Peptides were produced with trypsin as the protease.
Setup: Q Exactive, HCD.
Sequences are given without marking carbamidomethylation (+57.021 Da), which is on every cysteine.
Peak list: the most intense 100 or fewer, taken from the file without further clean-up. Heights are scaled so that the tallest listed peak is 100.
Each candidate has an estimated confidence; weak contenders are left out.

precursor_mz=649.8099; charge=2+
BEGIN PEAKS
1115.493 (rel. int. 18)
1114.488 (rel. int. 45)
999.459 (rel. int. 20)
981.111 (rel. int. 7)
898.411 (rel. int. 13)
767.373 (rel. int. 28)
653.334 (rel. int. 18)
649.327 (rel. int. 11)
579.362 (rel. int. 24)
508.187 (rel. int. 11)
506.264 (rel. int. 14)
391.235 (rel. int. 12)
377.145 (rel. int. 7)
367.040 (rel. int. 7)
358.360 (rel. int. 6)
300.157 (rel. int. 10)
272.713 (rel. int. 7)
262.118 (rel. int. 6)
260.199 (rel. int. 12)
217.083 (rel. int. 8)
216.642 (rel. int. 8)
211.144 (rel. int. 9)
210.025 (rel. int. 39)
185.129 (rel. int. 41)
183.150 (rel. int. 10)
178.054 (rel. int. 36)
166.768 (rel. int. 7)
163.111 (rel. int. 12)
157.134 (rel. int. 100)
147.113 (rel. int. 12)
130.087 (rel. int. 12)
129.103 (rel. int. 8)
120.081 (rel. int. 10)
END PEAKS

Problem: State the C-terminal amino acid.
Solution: That is lysine (K).

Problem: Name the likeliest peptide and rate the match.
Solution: ALDTMNFDMIK - 0.99

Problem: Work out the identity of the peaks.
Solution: 120.081 [Imm-F], 129.103 [y1-H2O], 130.087 [y1-NH3], 147.113 [y1], 157.134 [a2], 185.129 [b2], 217.083 [internal DT], 260.199 [y2], 262.118 [internal NF], 300.157 [b3], 377.145 [internal NFD], 391.235 [y3], 506.264 [y4], 508.187 [internal MNFD], 653.334 [y5], 767.373 [y6], 898.411 [y7], 999.459 [y8], 1114.488 [y9], 1115.493 [y9 iso1]

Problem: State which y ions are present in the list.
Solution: y1, y2, y3, y4, y5, y6, y7, y8 and y9.

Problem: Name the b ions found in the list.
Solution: b2 and b3.

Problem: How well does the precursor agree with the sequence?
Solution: We calculate m/z 649.8096, so the error is +0.5 ppm.